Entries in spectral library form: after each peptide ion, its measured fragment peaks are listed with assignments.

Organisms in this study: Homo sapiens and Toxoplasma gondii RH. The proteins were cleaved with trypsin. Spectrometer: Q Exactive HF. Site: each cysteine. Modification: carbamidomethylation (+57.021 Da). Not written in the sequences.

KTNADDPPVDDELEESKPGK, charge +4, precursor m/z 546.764
129.103	5	y1-H2O
136.076	2	?
169.134	3	?
175.120	4	?
199.181	6	?
216.134	2	int SK
231.062	3	int DD
301.188	20	y3
360.102	7	int DDE
371.674	4	b7^2
380.721	3	?
415.231	3	b4
427.185	5	int PVDD
429.284	5	y4
431.273	3	?
450.223	3	?
495.218	2	?
512.245	6	b5-H2O
516.314	8	y5
517.184	2	?
524.240	6	?
530.260	19	b5
537.280	4	?
544.357	11	?
556.232	4	?
569.292	3	?
569.784	4	?
592.804	10	?
599.276	7	?
610.250	3	?
615.297	3	?
624.302	23	?
625.293	8	?
627.262	18	?
633.811	9	?
642.828	9	?
645.277	100	b6
653.282	15	int PPVDDE
657.818	4	?
660.328	4	?
665.824	7	?
670.300	4	?
674.835	28	?
681.329	14	?
690.337	9	?
698.322	5	?
706.829	19	?
721.855	18	y13^2
724.328	4	b7-H2O
731.376	6	?
738.371	4	?
742.332	23	b7
756.396	11	y7-H2O
760.432	50	?
763.367	4	?
766.358	7	?
770.381	10	y14^2
774.399	48	y7
889.477	31	?
990.524	40	?
1016.518	10	y9
1073.566	10	?
1137.568	12	?
1246.578	29	y11
Probability: 99%

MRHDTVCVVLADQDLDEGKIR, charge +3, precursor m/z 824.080
175.119	3	y1
405.191	12	?
436.698	9	?
450.695	34	b7^2
454.726	12	?
473.321	7	y4
486.232	9	?
500.230	39	b8^2
528.771	5	y9-NH3^2
535.770	4	?
540.236	4	b4
549.763	20	b9^2
594.802	3	y10^2
602.366	13	y5
606.811	3	?
610.274	3	?
630.316	3	y11^2
641.286	7	b5
652.306	3	?
674.296	17	?
717.393	15	y6
721.524	3	?
733.854	15	?
740.349	23	b6
742.362	4	?
752.348	6	?
760.378	3	?
779.370	5	?
791.377	3	?
797.370	3	?
801.886	9	?
805.381	17	?
807.464	3	?
809.371	13	?
814.387	10	?
816.402	4	?
830.470	28	y7
833.400	6	?
847.431	10	?
864.410	5	?
866.427	9	?
881.387	4	?
900.383	21	b7
934.939	11	b16^2
945.500	39	y8
954.442	5	?
971.459	28	a8
985.475	10	?
999.455	48	b8
1029.472	12	?
1041.482	18	?
1056.532	34	y9-NH3
1070.522	15	a9
1073.559	46	y9
1098.517	56	b9
1103.581	5	?
1183.583	6	?
1188.588	77	y10
1211.612	14	b10
1241.613	15	y11-H2O
1259.626	100	y11
1372.707	70	y12
1397.672	11	b12
1471.763	24	y13
Probability: 99%

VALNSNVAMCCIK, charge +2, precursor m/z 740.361
129.103	7	y1-H2O
171.113	8	b2
175.120	10	?
197.129	8	?
215.140	7	?
311.161	6	?
381.177	18	?
420.230	13	y3
443.238	18	?
456.319	27	?
460.216	8	?
474.218	7	?
480.249	13	?
501.269	10	?
536.269	6	?
550.264	12	?
558.817	9	?
573.339	7	?
580.262	40	y4
586.333	24	?
589.293	22	?
622.319	36	?
647.302	12	?
661.305	9	?
678.328	7	?
695.849	7	?
696.359	12	?
702.380	13	?
707.354	12	?
711.299	45	y5
717.358	12	?
722.345	15	?
756.357	17	?
773.390	18	?
782.336	100	y6
784.451	57	?
802.412	6	?
804.391	33	?
831.409	10	?
848.435	26	?
849.436	52	?
881.408	35	y7
897.434	13	?
913.466	13	?
917.462	13	?
921.485	7	?
931.455	19	?
947.439	27	?
961.507	40	?
990.360	10	?
995.453	35	y8
1018.516	24	?
1031.556	11	?
1061.547	10	?
1068.496	12	?
1082.491	63	y9
1107.524	18	?
1130.512	10	?
1155.574	12	?
1174.536	13	?
1179.521	12	?
1196.526	65	y10
1221.609	21	?
1243.635	67	?
Probability: 99%

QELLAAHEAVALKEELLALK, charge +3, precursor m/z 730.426
110.072	9	imm(H)
120.081	26	?
129.103	17	y1-H2O
136.076	17	?
147.113	11	y1
159.087	11	?
175.119	17	?
201.124	10	?
210.503	8	?
215.139	8	?
242.150	10	int AVA
245.128	7	?
258.110	14	b2
260.197	12	y2
282.181	7	?
283.145	9	?
288.203	11	?
312.157	13	?
331.234	9	y3
338.144	8	int AHE
354.167	13	b3-NH3
371.189	19	b3
402.171	15	?
409.184	11	int AAHE
423.884	7	?
433.210	8	?
437.723	25	b8-H2O^2
467.251	17	b4-NH3
473.242	56	b9-H2O^2
522.774	16	b10-H2O^2
538.285	11	b5-NH3
556.295	15	?
558.299	10	b11-H2O^2
580.301	18	?
593.310	13	?
602.696	12	?
608.330	15	b6-H2O
627.309	37	?
628.338	16	?
635.348	16	?
646.282	15	?
652.324	16	?
676.324	21	?
715.377	18	?
724.753	28	precursor-NH3^3
740.383	64	?
771.432	38	?
782.965	33	?
789.418	25	?
815.490	22	y7
817.989	21	y15^2
853.480	45	y16^2
875.429	41	b8-NH3
912.450	32	?
936.474	48	?
943.594	51	y8
946.465	100	b9-NH3
972.475	34	?
1035.551	37	?
1045.544	51	b10-NH3
1060.531	48	?
1116.572	44	b11-NH3
1127.694	90	y10
1187.617	48	?
Probability: 99%